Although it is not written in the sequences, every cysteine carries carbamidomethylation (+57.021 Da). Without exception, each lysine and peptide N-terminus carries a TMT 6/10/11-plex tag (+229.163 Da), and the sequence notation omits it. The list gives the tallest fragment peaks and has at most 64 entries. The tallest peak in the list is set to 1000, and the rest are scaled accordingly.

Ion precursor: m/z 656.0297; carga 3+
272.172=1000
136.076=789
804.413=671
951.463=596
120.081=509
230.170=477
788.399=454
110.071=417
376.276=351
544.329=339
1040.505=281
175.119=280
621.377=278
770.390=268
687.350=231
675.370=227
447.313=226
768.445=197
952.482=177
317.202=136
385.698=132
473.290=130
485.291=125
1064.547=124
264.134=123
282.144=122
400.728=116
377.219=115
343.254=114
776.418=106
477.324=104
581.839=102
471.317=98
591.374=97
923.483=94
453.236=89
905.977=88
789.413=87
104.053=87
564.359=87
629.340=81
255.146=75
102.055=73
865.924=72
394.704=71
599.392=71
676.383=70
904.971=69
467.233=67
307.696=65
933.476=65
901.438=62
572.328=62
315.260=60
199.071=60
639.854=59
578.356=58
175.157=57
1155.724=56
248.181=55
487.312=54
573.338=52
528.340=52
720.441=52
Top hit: ATAAMEPPSLFGSTK 0.99
Share of listed intensity explained: 34%
Cleavages seen: 9 of 14
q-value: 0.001
Source protein: Nuclear pore complex protein Nup50 (Nup50, O08587)
Residues whose order the peaks leave open: A1-A3, P7-L10
Ions assigned: 102.06 -> E immonium; 104.05 -> M immonium; 120.08 -> F immonium; 230.17 -> whole tag; 264.13 -> PPS-H2O internal; 282.14 -> PPS internal; 376.28 -> y1; 473.29 -> b3; 477.32 -> y2; 544.33 -> b4; 564.36 -> y3; 581.84 -> y9++; 621.38 -> y4; 675.37 -> b5; 768.45 -> y5; 776.42 -> a6; 804.41 -> b6

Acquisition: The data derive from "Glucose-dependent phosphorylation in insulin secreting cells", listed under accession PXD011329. Sample origin: Rattus norvegicus. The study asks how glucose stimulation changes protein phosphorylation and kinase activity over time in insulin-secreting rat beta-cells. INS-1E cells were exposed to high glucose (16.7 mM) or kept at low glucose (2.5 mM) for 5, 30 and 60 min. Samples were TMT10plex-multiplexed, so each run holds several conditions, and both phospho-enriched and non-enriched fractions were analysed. Recorded for this sample: strain: INS-1E; material: cell lysate; medium: Krebs-Ringer bicarbonate HEPES buffer; multiplexed conditions: high glucose 16.7 mM and low glucose 2.5 mM at 5, 30 and 60 min. Proteolysis: trypsin. Acquisition was done on LTQ Orbitrap Elite.